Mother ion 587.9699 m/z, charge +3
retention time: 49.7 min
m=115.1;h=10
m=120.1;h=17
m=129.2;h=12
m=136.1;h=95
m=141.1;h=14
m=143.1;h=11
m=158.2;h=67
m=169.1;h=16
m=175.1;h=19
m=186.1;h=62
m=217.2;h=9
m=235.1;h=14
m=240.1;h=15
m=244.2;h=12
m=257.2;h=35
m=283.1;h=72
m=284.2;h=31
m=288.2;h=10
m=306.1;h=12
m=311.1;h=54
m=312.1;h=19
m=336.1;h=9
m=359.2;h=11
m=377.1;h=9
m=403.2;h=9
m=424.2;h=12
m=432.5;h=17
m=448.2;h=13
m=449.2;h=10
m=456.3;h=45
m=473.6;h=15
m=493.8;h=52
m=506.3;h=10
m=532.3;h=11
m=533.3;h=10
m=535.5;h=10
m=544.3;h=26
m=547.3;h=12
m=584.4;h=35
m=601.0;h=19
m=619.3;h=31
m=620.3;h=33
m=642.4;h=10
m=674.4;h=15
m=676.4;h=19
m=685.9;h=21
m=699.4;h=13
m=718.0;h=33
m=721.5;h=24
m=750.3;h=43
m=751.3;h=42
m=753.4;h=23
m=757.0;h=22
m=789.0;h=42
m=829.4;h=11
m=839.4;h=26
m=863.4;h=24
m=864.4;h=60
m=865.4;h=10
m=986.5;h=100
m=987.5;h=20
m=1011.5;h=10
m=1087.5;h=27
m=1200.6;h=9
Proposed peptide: NAAASM[+15.9949]ITPW[+3.9949]DKPAIR
Reliability: 0.90
Modifications: oxidation on M6 and oxidation to kynurenine on W10; Bond coverage: 13 of 15; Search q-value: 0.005; Taxon: Salmonella phage; Order taken from the database: N1-A2, P9-W10
Peak labels:
m=115.1;h=10 unassigned
m=120.1;h=17 unassigned
m=129.2;h=12 unassigned
m=136.1;h=95 unassigned
m=141.1;h=14 unassigned
m=143.1;h=11 unassigned
m=158.2;h=67 a2
m=169.1;h=16 b2-17
m=175.1;h=19 y1
m=186.1;h=62 b2
m=217.2;h=9 unassigned
m=235.1;h=14 unassigned
m=240.1;h=15 b3-17
m=244.2;h=12 unassigned
m=257.2;h=35 b3
m=283.1;h=72 unassigned
m=284.2;h=31 unassigned
m=288.2;h=10 y2
m=306.1;h=12 unassigned
m=311.1;h=54 b4-17
m=312.1;h=19 unassigned
m=336.1;h=9 unassigned
m=359.2;h=11 y3
m=377.1;h=9 unassigned
m=403.2;h=9 unassigned
m=424.2;h=12 unassigned
m=432.5;h=17 unassigned
m=448.2;h=13 unassigned
m=449.2;h=10 unassigned
m=456.3;h=45 y4
m=473.6;h=15 unassigned
m=493.8;h=52 y8^2+
m=506.3;h=10 unassigned
m=532.3;h=11 b10^2+
m=533.3;h=10 unassigned
m=535.5;h=10 unassigned
m=544.3;h=26 y9^2+ or b6-18
m=547.3;h=12 unassigned
m=584.4;h=35 y5
m=601.0;h=19 y10^2+
m=619.3;h=31 unassigned
m=620.3;h=33 unassigned
m=642.4;h=10 unassigned
m=674.4;h=15 y11^2+
m=676.4;h=19 unassigned
m=685.9;h=21 unassigned
m=699.4;h=13 y6
m=718.0;h=33 y12^2+
m=721.5;h=24 unassigned
m=750.3;h=43 unassigned
m=751.3;h=42 unassigned
m=753.4;h=23 y13^2+
m=757.0;h=22 unassigned
m=789.0;h=42 y14^2+
m=829.4;h=11 unassigned
m=839.4;h=26 unassigned
m=863.4;h=24 unassigned
m=864.4;h=60 unassigned
m=865.4;h=10 unassigned
m=986.5;h=100 y8
m=987.5;h=20 y8 iso1
m=1011.5;h=10 unassigned
m=1087.5;h=27 y9
m=1200.6;h=9 y10

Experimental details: Species of origin: Salmonella phage SPN3US. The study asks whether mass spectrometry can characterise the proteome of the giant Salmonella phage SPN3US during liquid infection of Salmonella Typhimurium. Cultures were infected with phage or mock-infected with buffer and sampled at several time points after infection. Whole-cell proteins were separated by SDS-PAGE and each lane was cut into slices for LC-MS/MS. Conditions of this sample: material: cells; medium: M9CA medium with glucose. The proteins had been digested by trypsin. The spectra were recorded on Orbitrap Fusion Lumos. Fragment tolerance: 0.5 m/z.